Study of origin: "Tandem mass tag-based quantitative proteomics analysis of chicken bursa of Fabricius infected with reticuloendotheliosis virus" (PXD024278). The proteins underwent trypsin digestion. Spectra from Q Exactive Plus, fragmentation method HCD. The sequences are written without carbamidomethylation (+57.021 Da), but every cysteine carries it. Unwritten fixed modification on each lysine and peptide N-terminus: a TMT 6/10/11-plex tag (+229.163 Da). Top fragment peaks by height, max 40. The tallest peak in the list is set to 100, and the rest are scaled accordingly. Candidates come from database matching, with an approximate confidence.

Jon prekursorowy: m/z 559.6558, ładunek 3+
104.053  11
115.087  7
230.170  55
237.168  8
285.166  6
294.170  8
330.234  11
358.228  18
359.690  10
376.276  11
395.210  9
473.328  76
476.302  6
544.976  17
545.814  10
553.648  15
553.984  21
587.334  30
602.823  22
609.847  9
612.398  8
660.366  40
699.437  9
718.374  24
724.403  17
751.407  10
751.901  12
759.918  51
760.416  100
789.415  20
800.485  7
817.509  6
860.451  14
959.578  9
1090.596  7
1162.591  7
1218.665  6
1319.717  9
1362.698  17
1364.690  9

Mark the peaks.
473.328 [y(2)], 230.170 [cleaved tag], 660.366 [y(10)++], 587.334 [b(3)], 718.374 [b(4)], 602.823 [b(9)++], 553.984 [p-NH3+++], 789.415 [b(5)], 358.228 [b(1)], 553.648 [p-H2O+++], 860.451 [b(6)], 104.053 [immonium M], 330.234 [a(1)], 376.276 [y(1)], 545.814 [y(8)++], 959.578 [y(7)], 699.437 [y(4)-NH3], 1319.717 [y(10)], 609.847 [y(9)++], 612.398 [y(3)-NH3], 237.168 [y(2)++], 800.485 [y(5)-NH3], 817.509 [y(5)], 1218.665 [y(9)]

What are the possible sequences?
* QTQMAATSRPK	99%

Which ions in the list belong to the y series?
y1, y2, y5, y7, y8, y9 and y10.

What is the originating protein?
Heterochromatin protein 1-binding protein 3 (HP1BP3, Q5ZM33), residues 151 to 161.

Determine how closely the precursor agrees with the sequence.
The theoretical value, m/z 559.6554, yields a relative error of +0.6 ppm.

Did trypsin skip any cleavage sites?
No missed sites.